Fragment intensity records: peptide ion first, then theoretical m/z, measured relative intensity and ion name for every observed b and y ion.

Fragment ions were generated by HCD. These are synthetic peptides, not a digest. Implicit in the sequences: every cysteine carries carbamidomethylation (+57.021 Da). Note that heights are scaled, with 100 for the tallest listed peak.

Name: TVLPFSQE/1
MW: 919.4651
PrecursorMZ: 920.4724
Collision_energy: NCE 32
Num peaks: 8
201.123 20 b2
276.119 11 y2
314.207 6 b3
363.151 26 y3
411.260 5 b4
510.219 6 y4
607.272 100 y5
720.356 20 y6

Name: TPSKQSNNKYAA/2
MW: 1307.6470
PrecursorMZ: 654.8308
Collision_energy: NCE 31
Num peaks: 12
161.092 6 y2
199.108 19 b2
324.155 14 y3
414.235 14 b4
493.257 34 b9++
555.781 18 y10++
574.788 93 b10++
604.307 35 y11++
610.307 100 b11++
767.368 10 y7
895.427 8 y8
985.506 24 b9

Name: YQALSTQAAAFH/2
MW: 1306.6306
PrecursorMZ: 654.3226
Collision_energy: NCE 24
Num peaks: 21
156.077 10 y1
292.129 100 b2
303.145 7 y2
363.166 62 b3
374.182 11 y3
445.219 9 y4
476.250 17 b4
508.762 1 y10++
516.257 11 y5
563.282 4 b5
572.791 8 y11++
644.315 9 y6
664.330 2 b6
745.363 19 y7
792.389 2 b7
832.395 59 y8
863.426 1 b8
934.463 2 b9
945.479 35 y9
1005.500 1 b10
1016.516 100 y10

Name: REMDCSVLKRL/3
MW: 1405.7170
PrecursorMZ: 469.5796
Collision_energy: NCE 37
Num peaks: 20
132.102 6 y1
208.653 2 y3++
265.195 6 y4++
266.613 4 b4++
286.151 15 b2
288.203 11 y2
314.729 2 y5++
358.245 2 y6++
416.298 75 y3
417.191 21 b3
438.260 3 y7++
529.382 100 y4
532.218 92 b4
628.450 29 y5
692.249 21 b5
715.482 27 y6
779.281 35 b6
875.513 3 y7
878.349 5 b7
990.540 2 y8

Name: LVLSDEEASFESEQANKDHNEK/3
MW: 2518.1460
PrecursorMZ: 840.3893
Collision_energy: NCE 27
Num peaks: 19
213.160 38 b2
326.244 5 b3
390.198 1 y3
413.276 1 b4
527.257 3 y4
642.284 1 y5
650.300 1 y11++
714.821 2 y12++
788.355 3 y13++
831.871 12 y14++
867.390 13 y15++
931.911 13 y16++
996.432 14 y17++
1053.946 27 y18++
1083.518 2 y9
1097.462 72 y19++
1154.004 100 y20++
1203.538 5 y21++
1299.592 1 y11

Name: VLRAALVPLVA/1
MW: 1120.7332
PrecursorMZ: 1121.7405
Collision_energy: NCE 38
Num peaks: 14
189.123 12 y2
213.160 47 b2
302.207 4 y3
369.261 78 b3
399.260 39 y4
440.298 20 b4
498.329 6 y5
511.335 45 b5
624.419 100 b6
723.488 55 b7
820.540 6 b8
909.588 8 y9
933.624 20 b9
1032.693 20 b10

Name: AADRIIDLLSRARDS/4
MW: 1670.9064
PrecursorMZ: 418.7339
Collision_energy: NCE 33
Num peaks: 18
106.050 2 y1
143.081 7 b2
207.608 2 b4++
221.077 1 y2
346.178 3 y6++
402.720 8 y7++
414.210 14 b4
448.215 4 y4
459.262 67 y8++
472.276 27 y12+++
510.618 54 y13+++
516.775 39 y9++
527.294 11 b5
534.297 100 y14+++
573.317 15 y10++
629.859 10 y11++
726.426 4 b13++
755.405 2 b7

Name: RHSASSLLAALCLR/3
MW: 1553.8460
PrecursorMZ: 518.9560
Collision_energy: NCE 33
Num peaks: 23
175.119 19 y1
226.622 2 b4++
270.138 3 b5++
281.163 5 y4++
288.203 9 y2
313.654 12 b6++
370.196 23 b7++
426.738 21 b8++
448.234 28 y3
452.236 4 b4
462.257 13 b9++
497.775 2 b10++
539.268 3 b5
561.318 47 y4
626.300 47 b6
632.355 74 y5
703.392 100 y6
739.385 86 b7
816.476 31 y7
852.469 15 b8
923.506 5 b9
929.560 2 y8
994.543 5 b10

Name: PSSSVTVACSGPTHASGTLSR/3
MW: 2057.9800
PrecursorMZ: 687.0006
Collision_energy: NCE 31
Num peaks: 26
175.119 7 y1
185.092 32 b2
262.151 4 y2
272.124 7 b3
359.156 7 b4
458.225 6 b5
513.770 5 y10++
533.304 5 y5
542.281 10 y11++
585.797 7 y12++
620.336 21 y6
665.812 26 y13++
691.373 23 y7
701.331 70 y14++
750.865 26 y15++
801.389 100 y16++
828.432 14 y8
850.923 22 y17++
894.439 14 y18++
937.955 25 y19++
981.471 54 y20++
1026.533 15 y10
1083.554 20 y11
1170.586 25 y12
1330.617 13 y13
1401.654 24 y14

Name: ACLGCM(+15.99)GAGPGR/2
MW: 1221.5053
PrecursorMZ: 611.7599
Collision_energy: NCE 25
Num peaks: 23
175.119 5 y1
232.075 92 b2
232.140 2 y2
329.193 17 y3
345.159 25 b3
386.215 44 y4
402.181 9 b4
411.173 5 y8++
439.684 4 y9++
457.252 7 y5
496.226 68 y10++
514.273 24 y6
562.211 4 b5
576.241 32 y11++
661.309 17 y7
709.247 6 b6
766.268 3 b7
821.339 20 y8
837.305 13 b8
878.361 100 y9
894.327 5 b9
991.445 73 y10
1048.401 2 b11

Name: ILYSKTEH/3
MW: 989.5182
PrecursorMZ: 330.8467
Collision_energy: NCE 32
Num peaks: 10
156.077 100 y1
227.175 3 b2
257.635 2 y4++
285.119 24 y2
301.151 9 y5++
382.682 14 y6++
386.167 46 y3
514.262 18 y4
601.294 64 y5
764.357 19 y6

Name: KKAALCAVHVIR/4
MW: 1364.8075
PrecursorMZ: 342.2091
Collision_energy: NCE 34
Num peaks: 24
129.102 50 b2++
175.119 52 y1
194.139 2 y3++
200.139 2 b4++
256.681 2 b5++
257.197 3 b2
262.669 100 y4++
285.494 2 y7+++
288.203 45 y2
312.203 23 y5++
328.234 4 b3
347.722 23 y6++
387.271 81 y3
399.271 6 b4
413.245 2 y11+++
427.737 38 y7++
484.279 2 y8++
512.355 2 b5
519.797 2 y9++
524.330 90 y4
623.399 33 y5
694.436 16 y6
743.423 2 b7
854.466 5 y7

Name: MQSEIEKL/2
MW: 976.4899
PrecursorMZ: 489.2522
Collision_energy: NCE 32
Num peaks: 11
132.102 36 y1
260.106 66 b2
260.197 89 y2
347.138 11 b3
389.239 45 y3
476.181 10 b4
502.324 27 y4
589.265 2 b5
631.366 14 y5
718.398 100 y6
846.457 30 y7

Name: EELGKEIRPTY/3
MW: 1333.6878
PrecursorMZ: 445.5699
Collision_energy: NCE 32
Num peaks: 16
182.081 58 y1
259.092 9 b2
283.129 12 y2
380.182 18 y3
453.756 18 y7++
478.264 1 b8++
482.267 49 y8++
526.790 2 b9++
536.283 46 y4
538.809 24 y9++
577.314 2 b10++
603.330 4 y10++
649.367 66 y5
778.409 100 y6
906.504 5 y7
963.526 14 y8